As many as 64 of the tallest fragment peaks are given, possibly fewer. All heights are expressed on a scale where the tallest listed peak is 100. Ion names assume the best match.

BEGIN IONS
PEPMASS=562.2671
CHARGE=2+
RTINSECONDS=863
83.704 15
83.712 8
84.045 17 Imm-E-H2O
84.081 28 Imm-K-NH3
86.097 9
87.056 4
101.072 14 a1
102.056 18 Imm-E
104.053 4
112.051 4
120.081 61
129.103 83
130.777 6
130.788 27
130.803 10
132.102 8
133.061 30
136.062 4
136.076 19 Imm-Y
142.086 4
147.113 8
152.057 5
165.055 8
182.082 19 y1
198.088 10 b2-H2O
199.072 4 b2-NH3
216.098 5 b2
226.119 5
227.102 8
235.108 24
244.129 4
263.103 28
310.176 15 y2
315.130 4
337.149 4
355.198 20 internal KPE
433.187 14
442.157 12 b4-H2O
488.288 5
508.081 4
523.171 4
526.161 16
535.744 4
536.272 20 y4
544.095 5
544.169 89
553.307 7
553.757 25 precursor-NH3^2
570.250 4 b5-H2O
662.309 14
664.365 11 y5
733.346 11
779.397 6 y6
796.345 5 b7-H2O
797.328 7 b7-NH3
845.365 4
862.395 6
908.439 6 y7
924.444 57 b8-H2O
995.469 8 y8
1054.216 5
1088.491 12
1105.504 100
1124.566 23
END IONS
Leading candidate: QSEDKPEKY
Certainty: 99%
Next best: none
Precursor error: +0.3 ppm
Bond coverage: 7 of 8
Taxon: Homo sapiens

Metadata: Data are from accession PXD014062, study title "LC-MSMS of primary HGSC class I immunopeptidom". Sample origin: Homo sapiens. No protease was added before measurement. Instrument | Q Exactive HF.